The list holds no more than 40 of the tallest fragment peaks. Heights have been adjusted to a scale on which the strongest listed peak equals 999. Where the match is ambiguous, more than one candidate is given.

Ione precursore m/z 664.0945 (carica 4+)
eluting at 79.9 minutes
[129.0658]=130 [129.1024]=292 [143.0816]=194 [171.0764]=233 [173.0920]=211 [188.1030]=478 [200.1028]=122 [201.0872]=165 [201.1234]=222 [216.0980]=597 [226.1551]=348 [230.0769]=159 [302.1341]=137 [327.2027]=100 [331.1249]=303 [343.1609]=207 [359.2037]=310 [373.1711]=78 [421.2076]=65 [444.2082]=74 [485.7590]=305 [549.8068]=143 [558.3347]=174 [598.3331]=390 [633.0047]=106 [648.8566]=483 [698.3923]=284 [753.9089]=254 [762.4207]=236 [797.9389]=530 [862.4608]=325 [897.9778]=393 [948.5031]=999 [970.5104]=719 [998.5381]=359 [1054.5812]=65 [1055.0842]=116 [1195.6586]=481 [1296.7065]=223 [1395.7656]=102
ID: NTTNDLVTAEAQVTPKPWEAKPSR
Est. probability: 99%
Modified residues: none
Formula: C115H185N33O39
Calculated mass: 2652.3507 Da
Error: -0.7 ppm
Matched intensity: 88%
Bonds covered: 14 of 23
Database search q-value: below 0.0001
Protein: RecQ-mediated genome instability protein 1 (RMI1, Q9H9A7)
Species: Homo sapiens
Peak assignments: 173.0920 -> internal TA; 188.1030 -> a2; 200.1028 -> internal AQ; 201.0872 -> internal AE; 201.1234 -> internal VT; 216.0980 -> b2; 226.1551 -> internal PK; 230.0769 -> internal ND; 302.1341 -> internal TAE; 327.2027 -> internal TPK; 331.1249 -> internal TND; 343.1609 -> internal NDL; 359.2037 -> y3; 373.1711 -> internal TAEA; 444.2082 -> internal TNDL; 485.7590 -> y8^2+; 549.8068 -> y9^2+; 558.3347 -> y5; 598.3331 -> y10^2+; 648.8566 -> y11^2+; 698.3923 -> y12^2+; 753.9089 -> y13-17^2+; 762.4207 -> y13^2+; 797.9389 -> y14^2+; 862.4608 -> y15^2+; 897.9778 -> y16^2+; 948.5031 -> y17^2+; 970.5104 -> y8; 1054.5812 -> y19^2+; 1055.0842 -> y19^2+ iso1; 1195.6586 -> y10; 1296.7065 -> y11; 1395.7656 -> y12

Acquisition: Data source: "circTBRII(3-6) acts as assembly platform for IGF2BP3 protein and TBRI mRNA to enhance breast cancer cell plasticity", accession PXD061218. The analysed material came from Homo sapiens. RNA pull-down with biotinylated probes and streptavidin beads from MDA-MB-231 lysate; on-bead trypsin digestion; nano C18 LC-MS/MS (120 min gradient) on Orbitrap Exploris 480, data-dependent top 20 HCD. Sample details: strain: MDA-MB-231; material: cell lysate; extract: RNA pull-down with biotinylated antisense probe, on-bead tryptic digest. Proteolytic enzyme: trypsin. How were the spectra acquired? On Orbitrap Exploris 480, using HCD.